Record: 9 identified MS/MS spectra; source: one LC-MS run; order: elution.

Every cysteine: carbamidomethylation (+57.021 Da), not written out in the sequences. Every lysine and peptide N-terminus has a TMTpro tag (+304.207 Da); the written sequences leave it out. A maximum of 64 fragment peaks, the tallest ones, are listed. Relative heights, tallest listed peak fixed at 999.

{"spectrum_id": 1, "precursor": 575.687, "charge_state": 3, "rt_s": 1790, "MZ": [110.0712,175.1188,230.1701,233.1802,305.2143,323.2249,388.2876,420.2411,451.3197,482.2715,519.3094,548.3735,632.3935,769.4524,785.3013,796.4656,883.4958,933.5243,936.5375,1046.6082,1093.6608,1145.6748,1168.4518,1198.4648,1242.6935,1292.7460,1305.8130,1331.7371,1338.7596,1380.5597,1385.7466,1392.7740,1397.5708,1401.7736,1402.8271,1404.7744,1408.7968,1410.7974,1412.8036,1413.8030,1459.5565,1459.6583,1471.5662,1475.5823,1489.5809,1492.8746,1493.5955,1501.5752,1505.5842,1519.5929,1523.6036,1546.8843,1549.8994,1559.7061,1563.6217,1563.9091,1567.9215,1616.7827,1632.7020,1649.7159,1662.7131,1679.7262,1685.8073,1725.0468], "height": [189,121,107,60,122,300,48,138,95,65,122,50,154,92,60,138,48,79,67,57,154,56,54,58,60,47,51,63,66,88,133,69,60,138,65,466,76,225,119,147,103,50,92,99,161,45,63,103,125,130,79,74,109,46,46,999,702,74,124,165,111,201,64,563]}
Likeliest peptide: DVLMISLTPK
Estimated confidence: 0.90
Runners-up: -
Explained peaks: 451.3197 [y1]; 548.3735 [y2]; 1093.6608 [y7]; 1305.8130 [y9]; 420.2411 [b1]; 519.3094 [b2]; 632.3935 [b3]; 1725.0468 [prec]; 305.2143 [whole tag]

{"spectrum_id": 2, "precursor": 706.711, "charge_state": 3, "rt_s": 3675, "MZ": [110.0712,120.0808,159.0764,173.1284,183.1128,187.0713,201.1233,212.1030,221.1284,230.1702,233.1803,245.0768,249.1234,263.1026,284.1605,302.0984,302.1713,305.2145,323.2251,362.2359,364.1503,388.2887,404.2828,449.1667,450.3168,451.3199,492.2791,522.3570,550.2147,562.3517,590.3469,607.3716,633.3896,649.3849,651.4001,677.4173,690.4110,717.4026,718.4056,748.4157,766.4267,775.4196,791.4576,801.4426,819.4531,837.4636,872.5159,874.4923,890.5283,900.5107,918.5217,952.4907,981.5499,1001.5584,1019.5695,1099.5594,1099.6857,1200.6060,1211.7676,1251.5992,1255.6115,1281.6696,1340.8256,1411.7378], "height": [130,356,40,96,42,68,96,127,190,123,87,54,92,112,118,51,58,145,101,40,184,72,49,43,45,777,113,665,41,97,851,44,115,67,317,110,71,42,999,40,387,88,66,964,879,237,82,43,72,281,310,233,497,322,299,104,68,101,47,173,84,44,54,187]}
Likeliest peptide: GEVQTVTFDADEAK
Estimated confidence: 0.99
Runners-up: -
Protein: Collagen type XII alpha 1 chain (Col12a1, A0A0G2KAJ7)
Taxon: Rattus norvegicus
Explained peaks: 451.3199 [y1]; 522.3570 [y2]; 651.4001 [y3]; 766.4267 [y4]; 837.4636 [y5]; 952.4907 [y6]; 1099.5594 [y7]; 1200.6060 [y8]; 362.2359 [b1]; 590.3469 [b3]; 718.4056 [b4]; 819.4531 [b5]; 918.5217 [b6]; 1019.5695 [b7]; 1281.6696 [b9]; 633.3896 [y3-H2O]; 748.4157 [y4-H2O]; 801.4426 [b5-H2O]; 900.5107 [b6-H2O]; 1001.5584 [b7-H2O]; 562.3517 [a3]; 690.4110 [a4]; 791.4576 [a5]; 890.5283 [a6]; 159.0764 [internal DA-CO]; 173.1284 [internal TV-CO]; 183.1128 [internal TV-H2O]; 187.0713 [internal DA]; 201.1233 [internal TV]; 221.1284 [internal TF-CO]; 245.0768 [internal DE]; 249.1234 [internal TF]; 263.1026 [internal FD]; 284.1605 [internal TVT-H2O]; 302.0984 [internal DAD]; 302.1713 [internal TVT]; 364.1503 [internal TFD]; 449.1667 [internal FDAD]; 120.0808 [imm F]; 305.2145 [whole tag]

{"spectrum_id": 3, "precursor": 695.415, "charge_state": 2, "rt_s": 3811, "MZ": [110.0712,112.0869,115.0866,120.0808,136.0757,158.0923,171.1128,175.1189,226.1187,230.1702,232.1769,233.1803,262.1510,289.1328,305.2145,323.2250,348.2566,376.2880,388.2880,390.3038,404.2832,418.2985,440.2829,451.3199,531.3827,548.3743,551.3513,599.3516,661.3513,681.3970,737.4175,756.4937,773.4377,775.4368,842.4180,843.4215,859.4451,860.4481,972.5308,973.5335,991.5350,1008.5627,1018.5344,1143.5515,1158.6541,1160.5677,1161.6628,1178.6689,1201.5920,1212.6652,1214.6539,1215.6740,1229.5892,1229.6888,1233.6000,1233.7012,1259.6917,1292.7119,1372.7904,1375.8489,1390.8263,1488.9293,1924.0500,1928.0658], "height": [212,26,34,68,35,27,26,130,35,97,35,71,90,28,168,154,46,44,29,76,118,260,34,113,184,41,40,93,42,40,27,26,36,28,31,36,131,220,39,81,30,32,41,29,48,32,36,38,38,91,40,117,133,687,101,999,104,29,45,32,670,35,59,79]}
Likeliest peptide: LIPQAGTVMR
Estimated confidence: 0.90
Runners-up: -
Explained peaks: 175.1189 [y1]; 859.4451 [y8]; 972.5308 [y9]; 418.2985 [b1]; 531.3827 [b2]; 756.4937 [b4]; 158.0923 [y1-NH3]; 289.1328 [y2-NH3]; 842.4180 [y8-NH3]; 390.3038 [a1]; 112.0869 [imm R-NH3]; 305.2145 [whole tag]

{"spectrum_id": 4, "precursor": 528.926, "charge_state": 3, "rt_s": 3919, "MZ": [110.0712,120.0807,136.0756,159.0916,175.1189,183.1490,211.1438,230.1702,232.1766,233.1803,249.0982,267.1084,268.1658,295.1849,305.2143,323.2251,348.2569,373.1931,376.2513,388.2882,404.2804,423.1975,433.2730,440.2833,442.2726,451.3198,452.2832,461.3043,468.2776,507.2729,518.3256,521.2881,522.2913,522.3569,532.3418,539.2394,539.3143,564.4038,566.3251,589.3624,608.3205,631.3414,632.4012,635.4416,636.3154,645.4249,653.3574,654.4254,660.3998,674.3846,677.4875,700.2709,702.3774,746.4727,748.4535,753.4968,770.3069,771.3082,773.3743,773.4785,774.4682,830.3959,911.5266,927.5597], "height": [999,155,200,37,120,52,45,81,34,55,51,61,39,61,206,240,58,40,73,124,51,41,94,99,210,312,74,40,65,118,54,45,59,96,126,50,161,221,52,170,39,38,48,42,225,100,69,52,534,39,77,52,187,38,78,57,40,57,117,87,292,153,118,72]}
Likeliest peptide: AYYLACGFCR
Estimated confidence: 0.90
Runners-up: -
Protein: Dynactin subunit 4 (Dctn4, Q9QUR2)
Taxon: Rattus norvegicus
Explained peaks: 175.1189 [y1]; 539.2394 [y4]; 770.3069 [y6]; 376.2513 [b1]; 539.3143 [b2]; 702.3774 [b3]; 348.2569 [a1]; 674.3846 [a3]; 120.0807 [imm F]; 136.0756 [imm Y]; 305.2143 [whole tag]

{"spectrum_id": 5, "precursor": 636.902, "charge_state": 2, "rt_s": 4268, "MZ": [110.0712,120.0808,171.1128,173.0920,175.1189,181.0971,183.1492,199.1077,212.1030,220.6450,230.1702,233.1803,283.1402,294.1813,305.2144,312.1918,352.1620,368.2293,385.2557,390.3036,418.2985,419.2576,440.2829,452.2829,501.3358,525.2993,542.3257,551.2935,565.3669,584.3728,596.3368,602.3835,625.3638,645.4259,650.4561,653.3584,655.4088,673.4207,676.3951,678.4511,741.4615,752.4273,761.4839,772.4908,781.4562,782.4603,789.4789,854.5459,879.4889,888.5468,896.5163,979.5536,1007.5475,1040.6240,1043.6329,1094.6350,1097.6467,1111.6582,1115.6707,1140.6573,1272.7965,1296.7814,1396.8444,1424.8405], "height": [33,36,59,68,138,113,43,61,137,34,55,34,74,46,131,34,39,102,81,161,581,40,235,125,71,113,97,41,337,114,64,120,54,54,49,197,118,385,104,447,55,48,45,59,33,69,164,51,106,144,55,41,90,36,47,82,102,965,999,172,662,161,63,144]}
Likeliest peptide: NLSGLVPIR
Estimated confidence: 0.90
Runners-up: -
Protein: Inositol polyphosphate-4-phosphatase type I A (Inpp4a, D3ZBL5)
Taxon: Rattus norvegicus
Explained peaks: 175.1189 [y1]; 385.2557 [y3]; 741.4615 [y7]; 854.5459 [y8]; 419.2576 [b1]; 676.3951 [b4]; 789.4789 [b5]; 888.5468 [b6]; 368.2293 [y3-NH3]; 761.4839 [a5]; 1272.7965 [prec]; 305.2144 [whole tag]

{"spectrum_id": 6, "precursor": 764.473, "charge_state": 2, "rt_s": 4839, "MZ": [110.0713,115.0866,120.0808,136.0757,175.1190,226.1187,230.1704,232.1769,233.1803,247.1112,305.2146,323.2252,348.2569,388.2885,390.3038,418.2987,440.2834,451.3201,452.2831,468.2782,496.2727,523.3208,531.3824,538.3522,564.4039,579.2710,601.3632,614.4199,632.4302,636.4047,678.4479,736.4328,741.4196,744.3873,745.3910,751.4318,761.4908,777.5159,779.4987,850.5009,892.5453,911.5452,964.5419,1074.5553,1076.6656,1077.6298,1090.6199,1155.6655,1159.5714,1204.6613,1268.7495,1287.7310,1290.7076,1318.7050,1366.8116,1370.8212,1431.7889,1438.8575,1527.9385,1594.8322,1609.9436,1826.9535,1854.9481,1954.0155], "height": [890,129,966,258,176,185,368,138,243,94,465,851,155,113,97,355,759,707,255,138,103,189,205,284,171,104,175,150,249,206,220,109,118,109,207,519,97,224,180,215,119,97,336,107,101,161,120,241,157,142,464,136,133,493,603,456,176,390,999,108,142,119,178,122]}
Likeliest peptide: FALDVNIK
Estimated confidence: 0.99
Runners-up: -
Explained peaks: 451.3201 [y1]; 564.4039 [y2]; 678.4479 [y3]; 777.5159 [y4]; 892.5453 [y5]; 1076.6656 [y7]; 452.2831 [b1]; 523.3208 [b2]; 636.4047 [b3]; 751.4318 [b4]; 850.5009 [b5]; 964.5419 [b6]; 1077.6298 [b7]; 1527.9385 [prec]; 120.0808 [imm F]; 305.2146 [whole tag]

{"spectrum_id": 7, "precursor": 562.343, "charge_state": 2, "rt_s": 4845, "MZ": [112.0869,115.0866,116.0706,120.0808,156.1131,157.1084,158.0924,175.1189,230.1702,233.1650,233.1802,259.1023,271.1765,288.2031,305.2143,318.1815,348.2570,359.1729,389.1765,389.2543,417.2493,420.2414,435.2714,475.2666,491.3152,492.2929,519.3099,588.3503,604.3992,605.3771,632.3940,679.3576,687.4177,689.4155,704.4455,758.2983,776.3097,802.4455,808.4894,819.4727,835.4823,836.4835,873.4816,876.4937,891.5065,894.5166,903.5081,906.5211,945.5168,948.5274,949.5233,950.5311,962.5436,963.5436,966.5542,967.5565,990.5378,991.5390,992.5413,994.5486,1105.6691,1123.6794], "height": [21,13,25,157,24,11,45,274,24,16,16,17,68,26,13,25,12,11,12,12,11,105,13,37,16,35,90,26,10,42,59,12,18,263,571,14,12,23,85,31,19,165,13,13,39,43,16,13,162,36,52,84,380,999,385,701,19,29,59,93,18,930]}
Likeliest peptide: DVLGFLR
Estimated confidence: 0.99
Runners-up: -
Explained peaks: 175.1189 [y1]; 288.2031 [y2]; 435.2714 [y3]; 492.2929 [y4]; 605.3771 [y5]; 704.4455 [y6]; 420.2414 [b1]; 519.3099 [b2]; 632.3940 [b3]; 689.4155 [b4]; 836.4835 [b5]; 157.1084 [y1-H2O]; 158.0924 [y1-NH3]; 271.1765 [y2-NH3]; 475.2666 [y4-NH3]; 588.3503 [y5-NH3]; 687.4177 [y6-NH3]; 491.3152 [a2]; 604.3992 [a3]; 808.4894 [a5]; 1123.6794 [prec]; 318.1815 [internal LGF]; 417.2493 [internal VLGF]; 112.0869 [imm R-NH3]; 120.0808 [imm F]; 305.2143 [whole tag]

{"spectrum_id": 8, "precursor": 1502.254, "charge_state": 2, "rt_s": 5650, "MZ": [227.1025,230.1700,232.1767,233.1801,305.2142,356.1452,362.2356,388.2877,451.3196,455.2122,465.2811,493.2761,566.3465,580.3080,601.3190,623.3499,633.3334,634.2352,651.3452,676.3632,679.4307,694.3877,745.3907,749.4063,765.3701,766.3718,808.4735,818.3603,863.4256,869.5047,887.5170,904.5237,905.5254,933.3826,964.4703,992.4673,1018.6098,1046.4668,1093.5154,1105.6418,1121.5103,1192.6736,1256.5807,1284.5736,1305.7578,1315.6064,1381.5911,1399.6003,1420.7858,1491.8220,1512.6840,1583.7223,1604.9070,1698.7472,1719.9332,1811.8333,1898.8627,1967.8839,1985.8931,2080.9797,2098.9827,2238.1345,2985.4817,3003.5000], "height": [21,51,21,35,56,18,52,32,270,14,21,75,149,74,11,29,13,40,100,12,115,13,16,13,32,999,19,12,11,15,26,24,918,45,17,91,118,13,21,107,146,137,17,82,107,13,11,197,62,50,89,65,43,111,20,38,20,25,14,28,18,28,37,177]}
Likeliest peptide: GMSADPEEYDLADLSSLPEIDK
Estimated confidence: 0.99
Runners-up: -
Protein: NADPH--cytochrome P450 reductase (Por, P00388)
Taxon: Rattus norvegicus
Explained peaks: 451.3196 [y1]; 566.3465 [y2]; 679.4307 [y3]; 808.4735 [y4]; 905.5254 [y5]; 1018.6098 [y6]; 1105.6418 [y7]; 1192.6736 [y8]; 1305.7578 [y9]; 1420.7858 [y10]; 1491.8220 [y11]; 1604.9070 [y12]; 1719.9332 [y13]; 2238.1345 [y17]; 362.2356 [b1]; 493.2761 [b2]; 580.3080 [b3]; 651.3452 [b4]; 766.3718 [b5]; 863.4256 [b6]; 992.4673 [b7]; 1121.5103 [b8]; 1284.5736 [b9]; 1399.6003 [b10]; 1512.6840 [b11]; 1583.7223 [b12]; 1698.7472 [b13]; 1811.8333 [b14]; 1898.8627 [b15]; 1985.8931 [b16]; 2098.9827 [b17]; 887.5170 [y5-H2O]; 633.3334 [b4-H2O]; 1381.5911 [b10-H2O]; 1967.8839 [b16-H2O]; 2080.9797 [b17-H2O]; 465.2811 [a2]; 623.3499 [a4]; 964.4703 [a7]; 1093.5154 [a8]; 1256.5807 [a9]; 3003.5000 [prec]; 227.1025 [internal PE]; 356.1452 [internal PEE]; 455.2122 [internal PEID]; 634.2352 [internal PEEYD]; 305.2142 [whole tag]

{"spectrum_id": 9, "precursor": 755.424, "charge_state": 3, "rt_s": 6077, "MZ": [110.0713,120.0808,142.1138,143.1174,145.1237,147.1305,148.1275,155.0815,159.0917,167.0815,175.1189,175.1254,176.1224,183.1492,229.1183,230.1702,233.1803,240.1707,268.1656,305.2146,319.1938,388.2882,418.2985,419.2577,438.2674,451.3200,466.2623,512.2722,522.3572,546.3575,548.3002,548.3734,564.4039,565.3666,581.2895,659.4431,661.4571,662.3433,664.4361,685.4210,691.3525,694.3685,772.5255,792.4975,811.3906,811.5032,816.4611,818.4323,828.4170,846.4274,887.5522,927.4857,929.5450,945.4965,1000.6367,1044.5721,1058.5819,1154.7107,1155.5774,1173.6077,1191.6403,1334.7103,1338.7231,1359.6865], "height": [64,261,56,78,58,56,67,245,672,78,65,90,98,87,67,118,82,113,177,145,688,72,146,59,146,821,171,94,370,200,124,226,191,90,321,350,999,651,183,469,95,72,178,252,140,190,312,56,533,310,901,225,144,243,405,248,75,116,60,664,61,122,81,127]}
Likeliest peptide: NENPSVLDWLMPLK
Estimated confidence: 0.99
Runners-up: -
Protein: Sacsin (Sacs, D4A1D3)
Taxon: Rattus norvegicus
Explained peaks: 451.3200 [y1]; 564.4039 [y2]; 661.4571 [y3]; 792.4975 [y4]; 419.2577 [b1]; 548.3002 [b2]; 662.3433 [b3]; 846.4274 [b5]; 945.4965 [b6]; 1058.5819 [b7]; 1173.6077 [b8]; 1359.6865 [b9]; 828.4170 [b5-H2O]; 927.4857 [b6-H2O]; 818.4323 [a5]; 229.1183 [internal LD]; 512.2722 [internal PSVLD]; 159.0917 [imm W]; 305.2146 [whole tag]

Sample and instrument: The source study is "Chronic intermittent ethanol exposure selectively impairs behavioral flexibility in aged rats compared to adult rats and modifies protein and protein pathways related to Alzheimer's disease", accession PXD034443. Sample: Rattus norvegicus. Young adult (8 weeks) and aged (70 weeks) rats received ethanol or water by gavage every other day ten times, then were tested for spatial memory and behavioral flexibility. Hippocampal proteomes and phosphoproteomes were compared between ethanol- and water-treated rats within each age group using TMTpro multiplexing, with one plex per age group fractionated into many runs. Protease used: trypsin. Data acquired on Q Exactive HF.